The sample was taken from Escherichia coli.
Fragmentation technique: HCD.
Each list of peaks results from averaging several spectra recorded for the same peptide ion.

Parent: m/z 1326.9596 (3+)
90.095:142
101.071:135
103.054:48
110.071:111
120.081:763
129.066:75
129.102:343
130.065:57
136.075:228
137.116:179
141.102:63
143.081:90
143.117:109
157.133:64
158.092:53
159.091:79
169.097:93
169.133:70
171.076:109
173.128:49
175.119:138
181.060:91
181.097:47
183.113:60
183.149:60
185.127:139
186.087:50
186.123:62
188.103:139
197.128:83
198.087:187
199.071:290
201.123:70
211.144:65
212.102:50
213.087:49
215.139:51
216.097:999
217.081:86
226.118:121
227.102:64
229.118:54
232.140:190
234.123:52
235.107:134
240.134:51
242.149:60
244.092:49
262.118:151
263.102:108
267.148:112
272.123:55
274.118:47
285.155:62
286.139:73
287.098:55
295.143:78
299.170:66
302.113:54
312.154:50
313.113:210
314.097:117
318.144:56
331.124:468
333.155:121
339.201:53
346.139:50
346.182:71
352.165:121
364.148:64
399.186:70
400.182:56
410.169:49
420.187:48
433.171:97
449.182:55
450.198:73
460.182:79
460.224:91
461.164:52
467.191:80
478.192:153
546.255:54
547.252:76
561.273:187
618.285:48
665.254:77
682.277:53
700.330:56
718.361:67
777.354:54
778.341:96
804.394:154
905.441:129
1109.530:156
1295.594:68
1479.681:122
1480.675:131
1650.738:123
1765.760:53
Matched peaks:
ion	m/z
immonium Q	101.071
immonium F	120.081
immonium Y	136.075
y1-NH3	158.092
int(VT-CO)	173.128
y1	175.119
int(VT-H2O)	183.113
int(QG)	186.087
int(GK)	186.123
a2	188.103
b2-H2O	198.087
b2-NH3	199.071
int(VT)	201.123
int(NP)	212.102
b2	216.097
int(TD)	217.081
y2	232.140
int(NF-CO)	234.123
int(DF-CO)	235.107
int(GEG)	244.092
int(NF)	262.118
int(DF)	263.102
int(FF-CO)	267.148
int(VDG)	272.123
int(GLN)	285.155
int(DGL)	286.139
int(FF)	295.143
int(AVQ)	299.170
b3-H2O	313.113
b3-NH3	314.097
b3	331.124
int(NFA)	333.155
int(TDF-H2O)	346.139
y3	346.182
int(FFG)	352.165
int(TDF)	364.148
int(DGLN)	400.182
int(DFF)	410.169
int(QYQ)	420.187
a4	450.198
b4-H2O	460.182
y4	460.224
b4-NH3	461.164
int(DFFG)	467.191
b4	478.192
y5	561.273
b6-NH3	665.254
b6	682.277
y7-NH3	700.330
b7-H2O	777.354
b7-NH3	778.341
y8	804.394
y9	905.441
y11	1109.530
y13	1295.594
y15	1479.681
y15 isotope	1480.675
y17	1650.738
Candidates, best first:
1. NTDFFGLVDGLNFAVQYQGKNGNPSGEGFTSGVTNNGR (0.90)
Modifications: none
Calculated monoisotopic mass: 3977.8569 Da
Intensity explained: 70%
Backbone bonds with an ion: 15 of 37
Protein match: Outer membrane porin C (ompC, P06996)
Residues: 154-191
Species: Escherichia coli
Order not fixed by the main ion series: N1-T2, F5-G6, L7-N21, G22-N23, P24-S25, G26-E27, G28-F29, S31-V33